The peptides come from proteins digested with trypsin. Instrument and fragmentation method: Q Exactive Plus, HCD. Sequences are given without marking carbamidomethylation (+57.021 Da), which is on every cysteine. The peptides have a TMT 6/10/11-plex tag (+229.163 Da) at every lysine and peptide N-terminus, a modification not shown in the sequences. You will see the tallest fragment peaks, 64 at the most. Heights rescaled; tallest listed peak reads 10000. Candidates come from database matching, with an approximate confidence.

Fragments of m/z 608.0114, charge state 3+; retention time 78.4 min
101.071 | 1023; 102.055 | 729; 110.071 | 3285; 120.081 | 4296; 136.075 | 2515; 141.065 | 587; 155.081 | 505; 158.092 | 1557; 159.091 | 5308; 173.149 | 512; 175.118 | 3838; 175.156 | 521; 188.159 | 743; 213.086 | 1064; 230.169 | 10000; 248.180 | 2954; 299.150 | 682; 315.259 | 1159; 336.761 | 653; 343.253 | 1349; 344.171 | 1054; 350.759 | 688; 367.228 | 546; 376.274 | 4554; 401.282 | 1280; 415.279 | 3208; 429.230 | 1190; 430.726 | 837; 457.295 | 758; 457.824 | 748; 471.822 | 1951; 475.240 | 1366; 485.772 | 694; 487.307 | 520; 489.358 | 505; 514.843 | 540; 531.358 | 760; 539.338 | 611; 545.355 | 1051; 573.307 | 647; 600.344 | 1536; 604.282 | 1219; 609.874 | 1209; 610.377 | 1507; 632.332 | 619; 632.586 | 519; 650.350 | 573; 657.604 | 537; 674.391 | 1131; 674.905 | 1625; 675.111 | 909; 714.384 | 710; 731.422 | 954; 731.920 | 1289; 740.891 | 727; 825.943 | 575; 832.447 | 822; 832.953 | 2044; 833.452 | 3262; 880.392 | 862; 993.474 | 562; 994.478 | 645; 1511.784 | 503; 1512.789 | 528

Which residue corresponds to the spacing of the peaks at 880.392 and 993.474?
The gap comes to 113.082. The residue that fits is leucine or isoleucine (L/I), residue mass 113.084.

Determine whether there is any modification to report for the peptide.
None.

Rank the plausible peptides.
LKELFEENWR
Match confidence: near certain, 99%

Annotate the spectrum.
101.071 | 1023 none; 102.055 | 729 E immonium; 110.071 | 3285 none; 120.081 | 4296 F immonium; 136.075 | 2515 none; 141.065 | 587 none; 155.081 | 505 none; 158.092 | 1557 y1-NH3; 159.091 | 5308 W immonium; 173.149 | 512 none; 175.118 | 3838 y1; 175.156 | 521 none; 188.159 | 743 none; 213.086 | 1064 none; 230.169 | 10000 cleaved tag; 248.180 | 2954 none; 299.150 | 682 none; 315.259 | 1159 a1; 336.761 | 653 none; 343.253 | 1349 b1; 344.171 | 1054 y2-NH3; 350.759 | 688 b2++; 367.228 | 546 none; 376.274 | 4554 none; 401.282 | 1280 none; 415.279 | 3208 b3++; 429.230 | 1190 none; 430.726 | 837 none; 457.295 | 758 none; 457.824 | 748 none; 471.822 | 1951 b4++; 475.240 | 1366 y3; 485.772 | 694 none; 487.307 | 520 none; 489.358 | 505 none; 514.843 | 540 none; 531.358 | 760 none; 539.338 | 611 none; 545.355 | 1051 b5++; 573.307 | 647 none; 600.344 | 1536 none; 604.282 | 1219 y4; 609.874 | 1209 b6++; 610.377 | 1507 b6++ 13C; 632.332 | 619 none; 632.586 | 519 none; 650.350 | 573 none; 657.604 | 537 none; 674.391 | 1131 b7++; 674.905 | 1625 none; 675.111 | 909 none; 714.384 | 710 none; 731.422 | 954 b8++; 731.920 | 1289 b8++ 13C; 740.891 | 727 none; 825.943 | 575 none; 832.447 | 822 none; 832.953 | 2044 none; 833.452 | 3262 none; 880.392 | 862 y6; 993.474 | 562 y7; 994.478 | 645 y7 13C; 1511.784 | 503 none; 1512.789 | 528 none

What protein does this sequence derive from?
Protein TASOR (Tasor, Q69ZR9), residues 614 to 623.

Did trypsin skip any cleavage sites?
1 (after K2).

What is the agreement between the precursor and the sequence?
Referenced to the computed m/z of 608.0136, the error is -3.7 ppm.